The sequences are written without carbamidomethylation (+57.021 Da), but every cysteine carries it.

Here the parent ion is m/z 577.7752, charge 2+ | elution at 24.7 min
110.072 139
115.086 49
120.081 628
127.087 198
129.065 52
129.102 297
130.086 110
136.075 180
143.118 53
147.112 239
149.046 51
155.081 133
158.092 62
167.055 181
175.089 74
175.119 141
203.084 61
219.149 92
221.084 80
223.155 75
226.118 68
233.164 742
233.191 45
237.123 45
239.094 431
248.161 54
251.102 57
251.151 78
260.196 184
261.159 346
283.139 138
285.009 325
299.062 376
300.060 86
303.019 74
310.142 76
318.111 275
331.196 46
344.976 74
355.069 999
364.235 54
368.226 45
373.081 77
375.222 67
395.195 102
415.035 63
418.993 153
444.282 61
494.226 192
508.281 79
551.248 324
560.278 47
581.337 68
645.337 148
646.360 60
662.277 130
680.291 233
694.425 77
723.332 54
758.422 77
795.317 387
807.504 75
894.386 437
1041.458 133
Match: IFVDEGPSM(+31.99)K - 90%
Modifications: dioxidation on M9
Theoretical neutral mass: 1153.5325 Da
Backbone bonds with an ion: 8 of 9
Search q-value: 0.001
Precursor neutral mass: 1153.536 Da
Order taken from the database: P7-S8
Explained peaks: 120.081: immonium F | 129.102: y_1-H2O | 130.086: y_1-NH3 | 147.112: y_1 | 233.164: a_2 | 261.159: b_2 | 310.142: y_2 | 494.226: y_4 | 551.248: y_5 | 662.277: y_6-H2O | 680.291: y_6 | 795.317: y_7 | 894.386: y_8 | 1041.458: y_9

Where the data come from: Proteolysis was carried out with trypsin. Acquisition: HCD on Q Exactive.